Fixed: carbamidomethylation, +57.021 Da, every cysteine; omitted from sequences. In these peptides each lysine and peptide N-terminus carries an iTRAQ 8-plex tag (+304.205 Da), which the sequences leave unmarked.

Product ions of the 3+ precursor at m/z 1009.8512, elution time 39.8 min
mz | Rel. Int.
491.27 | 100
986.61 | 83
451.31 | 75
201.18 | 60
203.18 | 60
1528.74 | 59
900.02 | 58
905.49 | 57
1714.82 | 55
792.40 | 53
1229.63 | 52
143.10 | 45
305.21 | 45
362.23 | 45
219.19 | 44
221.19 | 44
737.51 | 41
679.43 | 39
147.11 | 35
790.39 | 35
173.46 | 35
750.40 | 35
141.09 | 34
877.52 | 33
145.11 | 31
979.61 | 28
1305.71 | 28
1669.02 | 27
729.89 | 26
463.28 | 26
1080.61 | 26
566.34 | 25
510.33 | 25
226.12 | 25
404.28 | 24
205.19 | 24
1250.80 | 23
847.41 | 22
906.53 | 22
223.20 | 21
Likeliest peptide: SGSQQISQNEQSGSPQSSNILDK (90%)
Mods: only the fixed ones | Calculated monoisotopic mass: 3026.5366 Da | Precursor error: -1.6 ppm | Explained intensity: 23% | Bond coverage: 8 of 22 | Precursor neutral mass: 3026.532 Da | Residues the ladder does not order: S1-Q5, S7-S14, P15-Q16, N19-I20
Peak assignments: {"y1+": 451.31, "y2+": 566.34, "y3+": 679.43, "y5+": 906.53, "y7+": 1080.61, "y9+": 1305.71, "b5+": 792.40, "b6+": 905.49, "whole tag": 305.21}

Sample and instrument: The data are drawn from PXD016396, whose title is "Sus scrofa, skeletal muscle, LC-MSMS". Species sampled: Sus scrofa domesticus. Conditions of this sample: run type: fraction series; strain: Duroc x Landrace x Large White crossbred; material: longissimus dorsi skeletal muscle; multiplexed diets: control (1.31% lysine), lysine deficiency (0.83% lysine), lysine rescue, pooled reference; fraction: 10. Peptides were produced with trypsin as the protease. Recorded with HCD fragmentation (instrument: Orbitrap Fusion).